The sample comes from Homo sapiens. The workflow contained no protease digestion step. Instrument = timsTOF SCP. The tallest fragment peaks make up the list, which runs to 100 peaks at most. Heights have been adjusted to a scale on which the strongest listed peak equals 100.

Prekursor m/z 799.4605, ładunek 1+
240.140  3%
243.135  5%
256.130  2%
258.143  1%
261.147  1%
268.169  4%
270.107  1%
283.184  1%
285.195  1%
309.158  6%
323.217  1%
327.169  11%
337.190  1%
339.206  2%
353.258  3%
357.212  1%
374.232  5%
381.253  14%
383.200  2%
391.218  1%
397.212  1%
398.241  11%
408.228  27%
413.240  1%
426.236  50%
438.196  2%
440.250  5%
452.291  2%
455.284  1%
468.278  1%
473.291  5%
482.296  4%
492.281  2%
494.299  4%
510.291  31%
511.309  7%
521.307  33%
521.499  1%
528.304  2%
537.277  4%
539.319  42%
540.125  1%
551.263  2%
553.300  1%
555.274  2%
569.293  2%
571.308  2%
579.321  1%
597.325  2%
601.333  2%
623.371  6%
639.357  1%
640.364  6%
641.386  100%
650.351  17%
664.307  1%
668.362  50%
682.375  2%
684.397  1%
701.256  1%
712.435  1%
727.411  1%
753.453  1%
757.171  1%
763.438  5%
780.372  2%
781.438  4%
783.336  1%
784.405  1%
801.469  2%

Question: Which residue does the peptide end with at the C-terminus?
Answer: L/I, that is, leucine or isoleucine.

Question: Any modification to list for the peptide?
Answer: None to report.

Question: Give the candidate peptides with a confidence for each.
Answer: SAPAVLEI (0.99)

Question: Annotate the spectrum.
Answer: 243.135 -> y2-18; 256.130 -> b3; 261.147 -> y2; 268.169 -> int. PAV; 309.158 -> b4-18; 327.169 -> b4; 339.206 -> int. APAV; 374.232 -> y3; 381.253 -> int. PAVL; 398.241 -> a5; 408.228 -> b5-18; 413.240 -> int. AVLE; 426.236 -> b5; 455.284 -> y4-18; 473.291 -> y4; 510.291 -> int. PAVLE; 521.307 -> b6-18; 539.319 -> b6; 623.371 -> y6-18; 640.364 -> a7; 641.386 -> y6; 650.351 -> b7-18; 668.362 -> b7; 712.435 -> y7; 781.438 -> parent-18

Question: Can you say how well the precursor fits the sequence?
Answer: m/z calculated: 799.4560. Resulting error: +5.6 ppm.

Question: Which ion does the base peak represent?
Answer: At m/z 641.386: y6, corresponding to the last 6 residues (PAVLEI), charge 1+.

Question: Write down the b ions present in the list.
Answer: b3, b4, b5, b6 and b7.

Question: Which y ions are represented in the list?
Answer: y2, y3, y4, y6 and y7.